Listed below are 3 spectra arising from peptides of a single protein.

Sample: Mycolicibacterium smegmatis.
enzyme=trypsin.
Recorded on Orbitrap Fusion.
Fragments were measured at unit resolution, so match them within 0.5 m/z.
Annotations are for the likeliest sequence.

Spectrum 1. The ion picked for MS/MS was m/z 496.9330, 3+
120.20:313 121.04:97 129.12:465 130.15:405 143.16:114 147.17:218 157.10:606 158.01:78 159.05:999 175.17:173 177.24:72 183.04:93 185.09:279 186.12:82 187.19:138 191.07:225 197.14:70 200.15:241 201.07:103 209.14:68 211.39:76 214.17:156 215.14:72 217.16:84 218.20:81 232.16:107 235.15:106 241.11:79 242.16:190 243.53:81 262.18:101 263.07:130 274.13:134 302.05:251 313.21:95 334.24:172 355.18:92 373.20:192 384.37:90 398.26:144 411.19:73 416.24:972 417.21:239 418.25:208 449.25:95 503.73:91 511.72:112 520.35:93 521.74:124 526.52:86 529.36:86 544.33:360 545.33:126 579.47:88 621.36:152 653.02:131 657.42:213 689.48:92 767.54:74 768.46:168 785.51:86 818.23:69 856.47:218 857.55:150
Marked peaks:
147.17 → y_1 +K
262.18 → y_2 +D
416.24 → y_4 +PG
544.33 → y_5 +K
657.42 → y_6 +L
785.51 → y_7 +Q
856.47 → y_8 +A
521.74 → y_9 2+ +W
579.47 → y_10 2+ +D
653.02 → y_11 2+ +F
185.09 → b_2 +LA
129.12 → y_1-H2O
398.26 → y_4-H2O
767.54 → y_7-H2O
768.46 → y_7-NH3
157.10 → a_2
120.20 → imm F
159.05 → imm W
417.21 → y_4 isotope
545.33 → y_5 isotope
857.55 → y_8 isotope
Candidates, best first:
  LAFDWAQLKPGDK	very strong, 99%

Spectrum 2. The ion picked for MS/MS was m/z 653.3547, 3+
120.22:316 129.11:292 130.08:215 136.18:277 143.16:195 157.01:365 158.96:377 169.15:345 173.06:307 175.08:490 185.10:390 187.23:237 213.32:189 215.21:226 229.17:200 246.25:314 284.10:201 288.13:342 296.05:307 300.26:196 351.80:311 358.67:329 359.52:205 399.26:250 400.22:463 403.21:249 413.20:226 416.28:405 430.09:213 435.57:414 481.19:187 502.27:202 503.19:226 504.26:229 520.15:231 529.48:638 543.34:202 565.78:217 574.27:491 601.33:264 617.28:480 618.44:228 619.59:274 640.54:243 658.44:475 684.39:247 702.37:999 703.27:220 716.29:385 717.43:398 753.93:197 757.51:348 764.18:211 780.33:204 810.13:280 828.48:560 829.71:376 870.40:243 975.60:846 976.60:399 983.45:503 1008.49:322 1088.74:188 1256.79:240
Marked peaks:
175.08 → y_1 +R
246.25 → y_2 +A
416.28 → y_4 +GL
529.48 → y_5 +L
658.44 → y_6 +E
757.51 → y_7 +V
828.48 → y_8 +A
975.60 → y_9 +F
1088.74 → y_10 +L
1256.79 → y_12 +PA
810.13 → y_15 2+ +YAQ
503.19 → b_4
574.27 → b_5 +A
288.13 → b_5 2+
702.37 → b_6 +Q
351.80 → b_6 2+
400.22 → b_7 2+ +P
870.40 → b_8 +A
983.45 → b_9 +L
565.78 → b_10 2+ +F
601.33 → b_11 2+ +A
229.17 → y_2-NH3
399.26 → y_4-NH3
136.18 → imm Y
703.27 → b_6 isotope
976.60 → y_9 isotope
Candidates, best first:
  HTTYAQPALFAVELGLAR	very strong, 99%

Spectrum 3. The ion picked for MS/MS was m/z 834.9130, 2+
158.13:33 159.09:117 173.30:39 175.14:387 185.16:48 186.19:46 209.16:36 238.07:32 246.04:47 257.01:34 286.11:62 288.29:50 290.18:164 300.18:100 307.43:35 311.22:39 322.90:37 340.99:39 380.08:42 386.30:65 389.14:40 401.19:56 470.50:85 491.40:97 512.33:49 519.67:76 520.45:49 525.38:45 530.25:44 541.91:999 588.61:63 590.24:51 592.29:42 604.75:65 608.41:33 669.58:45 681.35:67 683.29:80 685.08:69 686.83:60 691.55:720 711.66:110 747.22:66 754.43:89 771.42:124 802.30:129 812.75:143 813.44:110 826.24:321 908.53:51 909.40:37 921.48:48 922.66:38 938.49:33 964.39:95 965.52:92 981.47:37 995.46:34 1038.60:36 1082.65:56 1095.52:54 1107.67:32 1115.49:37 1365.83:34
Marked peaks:
175.14 → y_1 +R
290.18 → y_2 +D
771.42 → y_6
981.47 → y_8 +PL
491.40 → y_8 2+
1082.65 → y_9 +T
541.91 → y_9 2+
691.55 → y_12 2+ +PSD
159.09 → b_2 +TG
288.29 → b_3 +E
995.46 → b_10
158.13 → y_1-NH3
401.19 → y_3-H2O
754.43 → y_6-NH3
964.39 → y_8-NH3
826.24 → parent-H2O 2+
Candidates, best first:
  TGEPSDTPLPVREDR	very strong, 99%

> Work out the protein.
Polyketide synthase (pks, Q3L885).